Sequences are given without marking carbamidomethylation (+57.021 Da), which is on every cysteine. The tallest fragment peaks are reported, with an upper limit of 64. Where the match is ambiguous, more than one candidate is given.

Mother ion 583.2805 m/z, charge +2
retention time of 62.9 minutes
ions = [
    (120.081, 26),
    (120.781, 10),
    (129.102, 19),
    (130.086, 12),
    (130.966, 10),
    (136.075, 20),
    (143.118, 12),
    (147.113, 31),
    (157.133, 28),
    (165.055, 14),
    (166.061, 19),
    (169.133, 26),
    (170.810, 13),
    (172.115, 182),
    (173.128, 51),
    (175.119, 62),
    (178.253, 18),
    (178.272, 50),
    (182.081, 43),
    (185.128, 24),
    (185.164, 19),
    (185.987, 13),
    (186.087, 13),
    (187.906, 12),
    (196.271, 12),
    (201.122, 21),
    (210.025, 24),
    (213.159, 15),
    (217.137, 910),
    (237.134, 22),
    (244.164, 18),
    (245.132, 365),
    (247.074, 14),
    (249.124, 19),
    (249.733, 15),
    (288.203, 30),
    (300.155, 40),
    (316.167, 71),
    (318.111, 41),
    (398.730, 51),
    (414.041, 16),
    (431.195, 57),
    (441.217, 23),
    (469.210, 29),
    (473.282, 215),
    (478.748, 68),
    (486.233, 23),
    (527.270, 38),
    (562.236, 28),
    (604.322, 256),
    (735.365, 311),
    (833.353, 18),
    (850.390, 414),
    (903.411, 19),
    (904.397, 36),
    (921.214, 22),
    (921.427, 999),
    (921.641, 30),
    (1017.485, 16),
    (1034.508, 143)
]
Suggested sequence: MLADMMGQLR [almost certain]
Mods: none; Elemental formula: C47H84N14O14S3; Theoretical neutral mass: 1164.5454 Da; Share of listed intensity explained: 79%; Bonds covered: 8 of 9; Organism: Mus musculus
Fragment assignments: 921.427 [y8] | 217.137 [a2] | 850.390 [y7] | 245.132 [b2] | 735.365 [y6] | 604.322 [y5] | 473.282 [y4] | 1034.508 [y9] | 316.167 [b3] | 175.119 [y1] | 431.195 [b4] | 318.111 [int ADM] | 300.155 [int LAD] | 904.397 [y8-NH3] | 288.203 [y2] | 562.236 [b5] | 157.133 [int LA-CO] | 185.128 [int LA] | 903.411 [y8-H2O] | 1017.485 [y9-NH3] | 247.074 [int DM] | 186.087 [int GQ]

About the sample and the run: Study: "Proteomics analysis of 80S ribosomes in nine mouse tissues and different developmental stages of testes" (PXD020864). The sample material stems from Mus musculus. Conditions of this sample: material: liver; time: adult; extract: 80S ribosome (monosome) proteins. Proteins were subjected to digestion with trypsin. Instrument: Orbitrap Fusion Lumos; fragmentation: HCD.